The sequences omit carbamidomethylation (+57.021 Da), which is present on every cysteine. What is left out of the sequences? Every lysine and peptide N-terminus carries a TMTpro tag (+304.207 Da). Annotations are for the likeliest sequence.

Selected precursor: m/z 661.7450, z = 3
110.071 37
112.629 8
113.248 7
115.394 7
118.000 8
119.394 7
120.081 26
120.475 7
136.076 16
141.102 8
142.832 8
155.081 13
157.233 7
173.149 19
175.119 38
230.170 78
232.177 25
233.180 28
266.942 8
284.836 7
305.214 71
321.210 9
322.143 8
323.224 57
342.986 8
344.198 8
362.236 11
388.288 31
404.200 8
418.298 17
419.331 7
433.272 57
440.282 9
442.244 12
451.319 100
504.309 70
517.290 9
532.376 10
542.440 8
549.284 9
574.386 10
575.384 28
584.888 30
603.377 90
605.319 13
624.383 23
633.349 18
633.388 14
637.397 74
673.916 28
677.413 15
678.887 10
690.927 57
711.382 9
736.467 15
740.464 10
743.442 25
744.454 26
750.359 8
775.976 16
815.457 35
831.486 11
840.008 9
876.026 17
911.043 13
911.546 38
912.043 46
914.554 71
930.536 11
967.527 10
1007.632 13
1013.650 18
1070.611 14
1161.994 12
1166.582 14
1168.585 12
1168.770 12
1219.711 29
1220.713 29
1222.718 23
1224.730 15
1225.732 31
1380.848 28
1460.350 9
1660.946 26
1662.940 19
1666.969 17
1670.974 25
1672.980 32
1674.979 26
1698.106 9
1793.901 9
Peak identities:
mz,ion
305.214,intact tag
433.272,b1
451.319,y1
504.309,b2
575.384,a3
584.888,y4++
603.377,b3
624.383,b6++
637.397,y2
673.916,b7++
690.927,y6++
736.467,y3
740.464,y7++
744.454,internal VPDK
775.976,y8++
815.457,b5
930.536,internal PDKVW
1168.770,y4
1380.848,y6
Putative IDs:
#1 QAVPDKVWK (confidence 0.99)
Formula: C74[13C]21H154N16[15N]6O22
Monoisotopic mass: 1982.2135 Da
Mass error: -0.1 ppm
Matched intensity: 37%
Bond coverage: 7 of 8
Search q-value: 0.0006
From protein: Cadherin-13 (CDH13, P55290)
Protein positions: 625-633
Observed mass: 1982.213 Da
Order not shown by the fragments: P4-D5

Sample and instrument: organism=Homo sapiens. For digestion, trypsin was used. Fragmentation: HCD; instrument: Orbitrap Exploris 480.